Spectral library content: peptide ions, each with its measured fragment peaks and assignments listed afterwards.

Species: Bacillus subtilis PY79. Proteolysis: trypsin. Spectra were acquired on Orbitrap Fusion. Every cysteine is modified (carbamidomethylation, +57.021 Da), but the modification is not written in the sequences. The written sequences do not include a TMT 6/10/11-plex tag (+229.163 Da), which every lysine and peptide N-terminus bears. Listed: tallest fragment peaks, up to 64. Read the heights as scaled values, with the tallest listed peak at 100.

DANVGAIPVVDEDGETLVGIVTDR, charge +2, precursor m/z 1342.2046
[136.076, 3];[158.093, 2] y1-NH3;[169.134, 3] internal-PV-CO;[175.119, 18] y1;[176.160, 2]
[178.237, 3];[188.160, 2];[197.129, 4] internal-PV;[230.171, 12] intact tag;[247.197, 2]
[259.269, 53];[273.119, 2] y2-NH3;[273.213, 5];[290.147, 2] y2;[296.198, 2] internal-PVV
[341.146, 2];[345.198, 27] b1;[374.169, 2] y3-NH3;[376.277, 3];[388.240, 9] a2
[391.194, 3] y3;[411.225, 3] internal-PVVD;[416.235, 17] b2;[433.298, 6];[490.263, 5] y4
[502.284, 13] a3;[530.279, 52] b3;[534.346, 8];[601.352, 22] a4;[629.347, 24] b4
[642.380, 2];[647.431, 3];[655.295, 3] internal-PVVDED;[660.370, 7] y6;[667.269, 2]
[669.343, 3] b5-NH3;[686.369, 58] b5;[712.385, 2];[729.411, 36] a6;[731.267, 3]
[740.381, 6] b6-NH3;[756.405, 2];[757.406, 100] b6;[759.431, 6] y7;[762.460, 2]
[841.359, 3];[842.494, 11] a7;[863.503, 2];[870.490, 36] b7;[872.516, 3] y8
[924.396, 4];[934.543, 5];[942.402, 2];[973.570, 8] y9;[1047.625, 2]
[1066.605, 4] b9;[1115.608, 3];[1159.632, 34] y11;[1274.663, 2] y12;[1403.706, 9] y13
[1519.723, 3];[1618.797, 2];[1813.928, 2] y17;[1814.912, 9]
How sure: near certain, 99%

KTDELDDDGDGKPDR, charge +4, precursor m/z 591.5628
[110.071, 4];[136.062, 3];[136.076, 3];[150.111, 4];[175.119, 16] y1
[176.160, 4];[230.171, 25] intact tag;[237.124, 6];[248.182, 6];[259.268, 100]
[265.119, 3];[348.157, 4];[359.214, 5];[370.174, 4] y3-NH3;[376.277, 18]
[387.200, 3] y3;[401.746, 4];[415.288, 3];[419.194, 4];[433.299, 9]
[447.315, 9];[458.284, 3];[463.310, 5];[487.771, 6];[506.762, 4]
[559.434, 3] a1;[562.343, 9];[570.811, 3];[581.336, 4];[583.801, 5]
[627.370, 3] internal-DGKP;[633.380, 16];[638.850, 5];[643.353, 4];[645.374, 2]
[646.379, 5];[725.408, 3];[746.465, 5];[801.483, 32] y5;[803.503, 19] b3
[815.404, 3];[817.503, 3];[932.549, 8] b4;[973.530, 17] y7;[1003.532, 4]
[1024.552, 6];[1025.005, 4];[1025.553, 15];[1041.650, 7];[1088.558, 7] y8
[1118.563, 4];[1118.675, 3];[1160.661, 8] b6;[1203.586, 4] y9;[1233.589, 3]
[1275.689, 7] b7;[1390.717, 12] b8;[1405.637, 5];[1562.766, 8] b10;[1950.052, 2]
[1978.067, 4];[2030.993, 6];[2189.104, 12];[2206.113, 58]
How sure: near certain, 99%

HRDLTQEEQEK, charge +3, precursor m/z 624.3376
[101.071, 4] Imm-Q;[110.071, 4] Imm-H;[136.076, 13];[150.111, 4];[159.133, 3]
[175.119, 5];[176.160, 4];[188.160, 3];[230.171, 27] intact tag;[240.098, 3]
[241.082, 2];[244.093, 4];[259.268, 100];[262.169, 2] b2²⁺;[315.265, 4]
[367.230, 2] b1;[376.277, 21] y1;[487.309, 2] y2-H2O;[490.318, 2];[505.320, 12] y2
[566.373, 5];[616.353, 7] y3-NH3;[621.333, 20] b3-NH3;[633.379, 11] y3;[638.358, 23] b3
[670.356, 3];[734.418, 6] b4-NH3;[744.410, 4] y4-H2O;[757.882, 2];[762.422, 9] y4
[781.315, 2];[808.465, 4];[817.454, 7];[834.482, 4] b5-H2O;[835.466, 4] b5-NH3
[835.933, 2];[852.492, 4] b5;[856.945, 8];[891.466, 6] y5;[936.525, 3]
[952.555, 7] a6;[980.559, 10] b6;[1019.521, 4] y6;[1081.597, 8] a7;[1090.552, 2]
[1091.543, 3];[1092.573, 2] b7-NH3;[1109.590, 12] b7;[1210.642, 7] a8;[1221.614, 2] b8-NH3
[1238.642, 12] b8;[1366.694, 7] b9;[1495.746, 5] b10;[1504.786, 3] y10;[1538.744, 2]
[1554.761, 4];[1556.751, 6];[1641.845, 5];[1678.847, 5];[1695.858, 23]
[1713.711, 3];[1713.881, 60];[1853.989, 14];[1871.008, 76] precursor
How sure: near certain, 99%

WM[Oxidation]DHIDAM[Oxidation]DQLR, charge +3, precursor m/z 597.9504
[101.071, 14] Imm-Q;[110.071, 53] Imm-H;[136.076, 10];[158.092, 4] y1-NH3;[175.119, 15] y1
[176.160, 4];[178.235, 5];[213.087, 5];[223.156, 4];[225.099, 5]
[230.114, 37];[230.170, 27] intact tag;[235.144, 8];[248.181, 4];[258.109, 67]
[259.268, 65];[263.139, 6];[271.177, 3] y2-NH3;[312.156, 4];[342.214, 9]
[357.177, 37];[376.276, 26];[388.255, 19] a1;[399.184, 3] b4-H2O²⁺;[399.236, 4] y3-NH3
[416.261, 30] y3;[463.308, 50];[473.330, 5];[489.361, 3];[499.288, 6] b2-CH4SO
[516.314, 4];[520.241, 9];[531.290, 12] y4;[563.286, 6] b2;[576.393, 61]
[614.316, 96] b3-CH4SO;[656.800, 3];[675.461, 31];[678.314, 32] b3;[685.364, 47] y6-CH4SO
[701.440, 11];[705.368, 17];[723.379, 68];[733.363, 13];[749.362, 7] y6
[751.374, 70] b4-CH4SO;[769.373, 17];[783.364, 5];[787.379, 85] a4;[800.391, 100] y7-CH4SO
[815.372, 40] b4;[836.464, 8];[838.523, 48];[864.388, 21] y7;[900.463, 7]
[913.474, 36] y8-CH4SO;[937.592, 15];[977.473, 7] y8;[979.484, 29] b6-CH4SO;[1043.483, 17] b6
[1050.531, 10] y9-CH4SO;[1114.523, 8] b7;[1194.677, 4];[1727.840, 9]
How sure: near certain, 99%